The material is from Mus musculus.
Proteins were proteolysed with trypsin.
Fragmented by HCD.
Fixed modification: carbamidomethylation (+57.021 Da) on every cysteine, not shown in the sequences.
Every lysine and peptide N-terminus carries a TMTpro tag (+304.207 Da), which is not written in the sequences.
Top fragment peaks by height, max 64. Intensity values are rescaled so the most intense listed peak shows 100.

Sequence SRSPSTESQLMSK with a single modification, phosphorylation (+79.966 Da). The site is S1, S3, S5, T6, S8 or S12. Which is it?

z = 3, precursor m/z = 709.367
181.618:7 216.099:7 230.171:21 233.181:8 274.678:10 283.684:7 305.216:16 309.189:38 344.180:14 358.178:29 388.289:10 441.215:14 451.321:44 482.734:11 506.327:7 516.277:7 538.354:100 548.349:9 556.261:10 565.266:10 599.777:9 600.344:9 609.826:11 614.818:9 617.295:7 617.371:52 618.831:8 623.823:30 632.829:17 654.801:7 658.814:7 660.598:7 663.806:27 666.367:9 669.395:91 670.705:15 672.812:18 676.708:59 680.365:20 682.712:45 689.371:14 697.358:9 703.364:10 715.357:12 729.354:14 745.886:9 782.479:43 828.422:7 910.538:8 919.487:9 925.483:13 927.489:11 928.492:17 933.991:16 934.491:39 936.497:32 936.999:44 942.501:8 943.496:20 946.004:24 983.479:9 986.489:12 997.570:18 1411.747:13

Supporting ion data: b2^2 at 274.678 and b2 at 548.349. Fit: S3, not S1. On the basis of b3^2 at 358.178 and y10 at 1411.747, the site that fits is S3, not S5. Judged by b3^2 at 358.178 and y10 at 1411.747, the fit is to S3 and not to T6. The answer is S3, corresponding to SRS(ph)PSTESQLMSK.

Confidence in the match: 0.99
What each peak is: {"216.099": "int(SQ)", "274.678": "b2^2", "305.216": "tag ion", "309.189": "b3-H3PO4^2", "358.178": "b3^2", "441.215": "b5-H2O^2", "451.321": "y1", "516.277": "b7-H3PO4^2", "538.354": "y2", "548.349": "b2", "556.261": "b7-H2O^2", "565.266": "b7^2", "599.777": "b8-H2O^2", "617.371": "b3-H3PO4", "623.823": "b9-H3PO4^2", "663.806": "b9-H2O^2", "669.395": "y3", "672.812": "b9^2", "676.708": "precursor-H3PO4^3", "680.365": "b10-H3PO4^2", "703.364": "precursor-H2O^3", "729.354": "b10^2", "745.886": "b11-H3PO4^2", "782.479": "y4", "910.538": "y5", "997.570": "y6", "1411.747": "y10"}